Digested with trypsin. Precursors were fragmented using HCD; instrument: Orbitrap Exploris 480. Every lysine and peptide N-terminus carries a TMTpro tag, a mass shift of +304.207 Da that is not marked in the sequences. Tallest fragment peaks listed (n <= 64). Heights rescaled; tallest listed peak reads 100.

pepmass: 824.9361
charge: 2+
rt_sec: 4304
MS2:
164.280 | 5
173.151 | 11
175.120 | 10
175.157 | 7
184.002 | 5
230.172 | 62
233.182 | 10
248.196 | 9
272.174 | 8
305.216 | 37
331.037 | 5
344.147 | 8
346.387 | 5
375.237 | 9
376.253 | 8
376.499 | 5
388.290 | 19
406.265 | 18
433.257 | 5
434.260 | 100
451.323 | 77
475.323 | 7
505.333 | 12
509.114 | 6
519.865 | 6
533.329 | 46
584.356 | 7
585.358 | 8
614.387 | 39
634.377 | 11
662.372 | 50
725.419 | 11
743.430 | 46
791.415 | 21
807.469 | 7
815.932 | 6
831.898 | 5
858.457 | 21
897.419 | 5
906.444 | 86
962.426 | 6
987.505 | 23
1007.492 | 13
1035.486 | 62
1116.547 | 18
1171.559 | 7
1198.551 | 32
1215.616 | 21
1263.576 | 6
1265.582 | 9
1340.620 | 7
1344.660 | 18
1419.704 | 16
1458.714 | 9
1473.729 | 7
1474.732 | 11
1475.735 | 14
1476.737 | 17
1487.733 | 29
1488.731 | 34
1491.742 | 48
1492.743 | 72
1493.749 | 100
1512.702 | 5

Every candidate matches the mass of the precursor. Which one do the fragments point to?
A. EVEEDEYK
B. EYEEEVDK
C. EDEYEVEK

A

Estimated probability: 99%
Fragment annotation: whole tag at 305.216, a(1) at 406.265, b(1) at 434.260, y(1) at 451.323, a(2) at 505.333, b(2) at 533.329, y(2) at 614.387, a(3) at 634.377, b(3) at 662.372, y(3)-H2O at 725.419, y(3) at 743.430, b(4) at 791.415, precursor-H2O++ at 815.932, y(4) at 858.457, b(5) at 906.444, y(5) at 987.505, a(6) at 1007.492, b(6) at 1035.486, y(6) at 1116.547, b(7) at 1198.551, y(7) at 1215.616